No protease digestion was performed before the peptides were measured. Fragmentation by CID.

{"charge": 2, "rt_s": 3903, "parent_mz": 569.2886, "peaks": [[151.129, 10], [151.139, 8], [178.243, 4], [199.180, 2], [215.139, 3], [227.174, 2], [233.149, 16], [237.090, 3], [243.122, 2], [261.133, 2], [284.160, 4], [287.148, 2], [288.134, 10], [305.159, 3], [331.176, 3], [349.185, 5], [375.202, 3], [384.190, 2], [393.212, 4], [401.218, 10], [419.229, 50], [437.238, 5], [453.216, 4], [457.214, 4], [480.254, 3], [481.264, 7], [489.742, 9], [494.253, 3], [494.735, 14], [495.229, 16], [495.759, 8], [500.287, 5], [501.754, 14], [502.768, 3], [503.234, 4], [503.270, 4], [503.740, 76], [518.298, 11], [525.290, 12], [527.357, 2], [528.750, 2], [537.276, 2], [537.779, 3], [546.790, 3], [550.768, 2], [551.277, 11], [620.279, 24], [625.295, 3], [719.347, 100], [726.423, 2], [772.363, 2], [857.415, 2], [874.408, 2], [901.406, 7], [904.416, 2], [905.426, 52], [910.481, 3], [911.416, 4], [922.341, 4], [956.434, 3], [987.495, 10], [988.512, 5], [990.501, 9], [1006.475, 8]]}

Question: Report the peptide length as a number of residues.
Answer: The peptide has 9 residues.

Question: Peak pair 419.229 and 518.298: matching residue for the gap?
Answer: Between the peaks lies a gap of 99.069, matching valine (V), for which the residue mass is 99.068.

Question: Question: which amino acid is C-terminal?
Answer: Leucine or isoleucine, i.e. L/I.

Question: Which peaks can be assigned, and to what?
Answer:
mz,ion
215.139,y2-H2O
233.149,y2
288.134,int. WT
401.218,y3-H2O
419.229,y3
453.216,b7(2+)
457.214,b4
494.735,b8-H2O(2+)
495.229,b8-NH3(2+)
500.287,y4-H2O
502.768,y8-H2O(2+)
503.740,b8(2+)
518.298,y4
620.279,b5
719.347,b6
905.426,b7
1006.475,b8

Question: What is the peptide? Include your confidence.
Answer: DRNAYVWTL [confident]

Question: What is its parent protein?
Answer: Actin-related protein 2/3 complex subunit 1B (ARPC1B, O15143), residues 73 to 81.

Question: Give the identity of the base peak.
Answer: The signal at m/z 719.347 is annotated b6: the first 6 residues (DRNAYV), charge 1+.

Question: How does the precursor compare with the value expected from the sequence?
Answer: Calc. m/z 569.2880, error +1.0 ppm.

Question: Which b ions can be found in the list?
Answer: b4, b5, b6, b7 and b8.